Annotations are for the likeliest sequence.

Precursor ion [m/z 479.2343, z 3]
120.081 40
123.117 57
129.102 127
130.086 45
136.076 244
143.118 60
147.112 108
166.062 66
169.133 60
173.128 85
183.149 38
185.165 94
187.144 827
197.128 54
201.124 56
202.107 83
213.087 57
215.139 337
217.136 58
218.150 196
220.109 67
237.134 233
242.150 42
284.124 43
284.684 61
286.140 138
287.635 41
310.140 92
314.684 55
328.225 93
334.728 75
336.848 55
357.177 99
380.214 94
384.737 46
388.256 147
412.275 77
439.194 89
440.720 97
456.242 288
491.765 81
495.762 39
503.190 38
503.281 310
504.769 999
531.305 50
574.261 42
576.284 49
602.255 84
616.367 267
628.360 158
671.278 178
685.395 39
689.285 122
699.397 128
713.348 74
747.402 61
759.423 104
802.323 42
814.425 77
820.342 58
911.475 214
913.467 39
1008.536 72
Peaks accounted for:
129.102	y1-H2O
130.086	y1-NH3
136.076	immonium Y
147.112	y1
201.124	y2-NH3
218.150	y2
237.134	b2
242.150	int. GLA
286.140	int. IDG
357.177	int. DGLA
388.256	y4
439.194	b4
503.190	int. HSDY
503.281	y5
574.261	a5
602.255	b5
616.367	y6
671.278	b6-H2O
689.285	b6
747.402	y7
802.323	b7-H2O
Top hit: VHSDYSMIDGLAK, probability 99%
Chemical formula: C62H98N16O21S
Calculated mass: 1434.6813 Da
Precursor error: -0.2 ppm
Intensity explained: 34%
Bonds covered: 9 of 12
Taxon: Escherichia coli
Precursor neutral mass: 1434.681 Da
Residues whose order the peaks leave open: V1-H2, S3-D4, G10-L11

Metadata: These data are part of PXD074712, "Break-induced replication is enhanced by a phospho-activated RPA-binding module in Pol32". Organisms in this study: Escherichia coli and Saccharomyces cerevisiae. Experimental condition: material: recombinant Trx-Pol32 RBM (aa 248-264) fusion protein expressed in E. coli; treatment: in vitro kinase reaction with TAP-tagged Cka2. Digestion enzyme: trypsin. Tandem mass spectra were obtained on Orbitrap Exploris 480 by means of HCD fragmentation.